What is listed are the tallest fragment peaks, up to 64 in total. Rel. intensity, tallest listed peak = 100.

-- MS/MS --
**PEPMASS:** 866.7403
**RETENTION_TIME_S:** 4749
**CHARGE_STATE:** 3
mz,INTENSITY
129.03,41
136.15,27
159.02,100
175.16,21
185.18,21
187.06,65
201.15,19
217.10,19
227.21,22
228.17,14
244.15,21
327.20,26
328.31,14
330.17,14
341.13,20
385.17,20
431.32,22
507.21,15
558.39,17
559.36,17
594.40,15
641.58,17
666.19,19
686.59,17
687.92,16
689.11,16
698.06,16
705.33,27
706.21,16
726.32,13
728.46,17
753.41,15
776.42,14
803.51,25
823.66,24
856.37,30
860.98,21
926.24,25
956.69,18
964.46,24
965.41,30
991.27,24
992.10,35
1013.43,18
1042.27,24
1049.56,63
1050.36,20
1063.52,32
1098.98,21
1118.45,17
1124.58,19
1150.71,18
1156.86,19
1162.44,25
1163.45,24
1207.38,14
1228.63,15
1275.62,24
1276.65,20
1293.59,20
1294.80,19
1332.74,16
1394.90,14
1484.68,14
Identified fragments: {"imm. W": 159.02, "b2+": 187.06, "y1-H2O+": 129.03, "y10+": 1063.52, "a9+": 965.41, "y11+": 1162.44, "y15++": 803.51, "y17++": 926.24, "y9+": 964.46, "y12+": 1275.62, "y20++": 1098.98, "b4-H2O+": 385.17, "y12+ iso1": 1276.65, "y2-NH3+": 217.10, "y14+++": 507.21}
Candidate: SVTDVDMMNSGWLVVGKEDVDSSK
P(correct): 0.90
Modified residues: none | Elemental formula: C109H176N28O41S2 | Theoretical neutral mass: 2597.1989 Da | Share of listed intensity explained: 33% | Backbone bonds with an ion: 9 of 23 | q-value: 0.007 | Neutral mass: 2597.199 Da | Residues whose order the peaks leave open: S1-V2, T3-D4, V5-M7, M8-N9, G11-W12, G16-K24

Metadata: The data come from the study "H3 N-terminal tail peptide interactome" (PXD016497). Organism: Xenopus laevis. The sample: material: egg extract; extract: biotinylated H3.3 N-terminal tail peptide pull-down, streptavidin beads. Protein cleavage by trypsin. These are HCD spectra acquired on Orbitrap Fusion. Fragments were measured at unit resolution, so match them within 0.5 m/z.